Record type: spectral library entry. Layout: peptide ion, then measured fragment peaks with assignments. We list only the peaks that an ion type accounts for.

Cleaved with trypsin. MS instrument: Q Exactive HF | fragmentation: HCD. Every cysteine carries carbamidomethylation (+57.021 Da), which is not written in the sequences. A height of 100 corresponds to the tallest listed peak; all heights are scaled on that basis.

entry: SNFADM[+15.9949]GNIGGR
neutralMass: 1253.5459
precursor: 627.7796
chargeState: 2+
productMz: [120.0809, 175.1185, 185.0550, 202.0822, 219.1128, 289.1608, 332.1242, 349.1506, 527.2435, 573.3052, 656.3402, 720.3423, 771.3719, 835.3654, 842.4064, 906.3992, 989.4727, 1053.4625]
abundance: [69, 32, 23, 100, 6, 38, 9, 31, 8, 31, 26, 13, 46, 38, 33, 43, 12, 9]
ann: ["immonium F", "y1", "b2-NH3", "b2", "int FA", "y3", "b3-NH3", "b3", "y10++", "y6", "y7-CH4SO", "y7", "y8-CH4SO", "y8", "y9-CH4SO", "y9", "y10-CH4SO", "y10"]
Assignment confidence: very strong